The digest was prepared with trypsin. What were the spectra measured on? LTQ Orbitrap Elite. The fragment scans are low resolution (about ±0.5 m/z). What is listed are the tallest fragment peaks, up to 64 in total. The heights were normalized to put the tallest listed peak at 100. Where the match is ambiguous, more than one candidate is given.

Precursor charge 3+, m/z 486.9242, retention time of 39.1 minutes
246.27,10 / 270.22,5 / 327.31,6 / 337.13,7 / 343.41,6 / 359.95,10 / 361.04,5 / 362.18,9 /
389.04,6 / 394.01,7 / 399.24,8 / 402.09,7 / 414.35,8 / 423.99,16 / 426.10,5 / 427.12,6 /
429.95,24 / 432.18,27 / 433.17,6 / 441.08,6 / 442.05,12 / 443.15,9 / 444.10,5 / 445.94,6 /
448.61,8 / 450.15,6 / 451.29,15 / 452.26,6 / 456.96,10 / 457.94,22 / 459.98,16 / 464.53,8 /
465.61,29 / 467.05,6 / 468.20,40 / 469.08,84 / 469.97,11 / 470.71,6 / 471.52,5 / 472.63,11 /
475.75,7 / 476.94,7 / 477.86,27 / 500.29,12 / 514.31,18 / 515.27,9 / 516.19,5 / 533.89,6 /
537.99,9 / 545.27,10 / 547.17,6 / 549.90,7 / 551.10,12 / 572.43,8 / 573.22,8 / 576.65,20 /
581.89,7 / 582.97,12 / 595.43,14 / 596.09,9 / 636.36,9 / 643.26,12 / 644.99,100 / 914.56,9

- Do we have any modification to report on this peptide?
  Modifications to report: none.

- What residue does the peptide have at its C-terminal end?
  The residue is arginine (R).

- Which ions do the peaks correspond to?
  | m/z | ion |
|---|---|
| 644.99 | y12²⁺ |
| 468.20 | y13³⁺ |
| 432.18 | y4 |
| 457.94 | b9²⁺ |
| 514.31 | b10²⁺ |
| 595.43 | y11²⁺ |
| 643.26 | b13²⁺ |
| 545.27 | y5 |
| 246.27 | y2 |
| 914.56 | b9 |
| 537.99 | y10²⁺ |
| 394.01 | b8²⁺ |
| 549.90 | b11²⁺ |
| 433.17 | y4+i |
| 270.22 | b3 |

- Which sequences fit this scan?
  GIVDSGEKQIADAR (firm, 99%)